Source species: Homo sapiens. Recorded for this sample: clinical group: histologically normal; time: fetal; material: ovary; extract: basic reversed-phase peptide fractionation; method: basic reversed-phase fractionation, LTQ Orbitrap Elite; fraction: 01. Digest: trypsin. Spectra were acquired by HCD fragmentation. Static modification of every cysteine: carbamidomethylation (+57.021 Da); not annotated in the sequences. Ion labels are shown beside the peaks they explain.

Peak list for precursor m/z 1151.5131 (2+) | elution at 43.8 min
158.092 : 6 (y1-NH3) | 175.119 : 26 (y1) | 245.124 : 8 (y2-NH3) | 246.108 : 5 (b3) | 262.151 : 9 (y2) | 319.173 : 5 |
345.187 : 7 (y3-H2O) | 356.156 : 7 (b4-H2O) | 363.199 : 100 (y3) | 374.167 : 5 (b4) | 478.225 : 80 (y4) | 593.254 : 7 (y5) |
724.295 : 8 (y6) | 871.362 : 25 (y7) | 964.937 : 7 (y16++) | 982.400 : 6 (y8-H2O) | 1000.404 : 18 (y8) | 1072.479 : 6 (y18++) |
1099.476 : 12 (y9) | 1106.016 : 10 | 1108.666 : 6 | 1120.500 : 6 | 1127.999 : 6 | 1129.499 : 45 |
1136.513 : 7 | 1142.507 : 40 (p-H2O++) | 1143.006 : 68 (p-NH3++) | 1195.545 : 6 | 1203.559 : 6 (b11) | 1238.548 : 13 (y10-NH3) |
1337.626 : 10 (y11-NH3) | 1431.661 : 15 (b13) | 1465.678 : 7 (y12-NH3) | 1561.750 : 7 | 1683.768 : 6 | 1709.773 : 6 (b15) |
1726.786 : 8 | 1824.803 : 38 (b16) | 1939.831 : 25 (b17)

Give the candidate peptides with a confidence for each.
TGSQGQCTQVRVEFMDDTSR
Chance of being right: 99%

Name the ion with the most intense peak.
Peak m/z 363.199 -> y3: the last 3 residues (TSR), charge 1+.